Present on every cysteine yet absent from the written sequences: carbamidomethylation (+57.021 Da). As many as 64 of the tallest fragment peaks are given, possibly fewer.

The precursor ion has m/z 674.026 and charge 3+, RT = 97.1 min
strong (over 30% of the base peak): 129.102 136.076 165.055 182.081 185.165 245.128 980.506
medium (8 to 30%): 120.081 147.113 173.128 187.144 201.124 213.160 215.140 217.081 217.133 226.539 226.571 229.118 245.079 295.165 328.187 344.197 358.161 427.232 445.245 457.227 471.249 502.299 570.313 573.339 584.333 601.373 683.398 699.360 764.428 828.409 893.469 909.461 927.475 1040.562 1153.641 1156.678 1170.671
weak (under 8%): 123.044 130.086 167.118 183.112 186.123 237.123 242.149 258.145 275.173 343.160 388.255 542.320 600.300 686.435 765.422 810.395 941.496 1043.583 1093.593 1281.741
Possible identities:
1. EKNDIVEVISEYVNLQK (confidence 0.99)
PTMs: none
Elemental formula: C89H146N22O31
Monoisotopic mass: 2019.0524 Da
Bond coverage: 13 of 16
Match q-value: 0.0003
Taxon: Fervidobacterium pennivorans
Order taken from the database: E1-K2, N3-I5
Fragment matches:
- 129.102: y1-H2O
- 130.086: y1-NH3
- 136.076: imm(Y)
- 147.113: y1
- 258.145: b2
- 275.173: y2
- 328.187: internal-DIV
- 343.160: internal-NDI
- 344.197: a3
- 388.255: y3
- 457.227: internal-DIVE
- 502.299: y4
- 584.333: y5-NH3
- 600.300: b5
- 601.373: y5
- 699.360: b6
- 764.428: y6
- 810.395: b7-H2O
- 828.409: b7
- 893.469: y7
- 909.461: b8-H2O
- 927.475: b8
- 980.506: y8
- 1040.562: b9
- 1093.593: y9

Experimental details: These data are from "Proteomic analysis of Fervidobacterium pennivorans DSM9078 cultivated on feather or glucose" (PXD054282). Sample origin: Fervidobacterium pennivorans DSM 9078. Recorded for this sample: strain: DSM 9078; genome: CP003260. The proteins underwent trypsin digestion. Recorded on Orbitrap Exploris 480.